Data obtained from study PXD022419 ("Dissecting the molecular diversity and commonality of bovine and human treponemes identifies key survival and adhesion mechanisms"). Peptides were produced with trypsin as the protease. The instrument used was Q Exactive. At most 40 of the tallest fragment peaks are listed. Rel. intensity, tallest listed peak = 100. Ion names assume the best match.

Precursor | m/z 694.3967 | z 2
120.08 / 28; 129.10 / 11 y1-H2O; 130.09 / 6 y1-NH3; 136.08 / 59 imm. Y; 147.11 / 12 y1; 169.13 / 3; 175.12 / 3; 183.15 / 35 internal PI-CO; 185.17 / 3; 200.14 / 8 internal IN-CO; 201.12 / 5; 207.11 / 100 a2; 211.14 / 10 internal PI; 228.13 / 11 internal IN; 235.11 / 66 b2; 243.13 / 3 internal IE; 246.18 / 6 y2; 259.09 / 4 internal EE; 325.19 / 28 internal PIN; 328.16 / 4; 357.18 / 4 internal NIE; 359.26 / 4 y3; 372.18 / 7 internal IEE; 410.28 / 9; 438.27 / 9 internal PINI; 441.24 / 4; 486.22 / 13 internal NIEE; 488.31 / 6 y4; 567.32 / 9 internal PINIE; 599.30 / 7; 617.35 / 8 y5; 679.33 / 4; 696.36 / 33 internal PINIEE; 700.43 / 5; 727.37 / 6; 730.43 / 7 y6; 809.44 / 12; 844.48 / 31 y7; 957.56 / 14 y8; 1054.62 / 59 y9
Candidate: AYVPINIEEIVK
Reliability: 99%
PTMs: none
Elemental formula: C65H106N14O19
Matched intensity: 86%
Bond coverage: 10 of 11
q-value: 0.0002
From protein: Iron compound ABC transporter periplasmic iron compound-binding protein (TPE_0067, S5ZRD8)
Precursor neutral mass: 1386.779 Da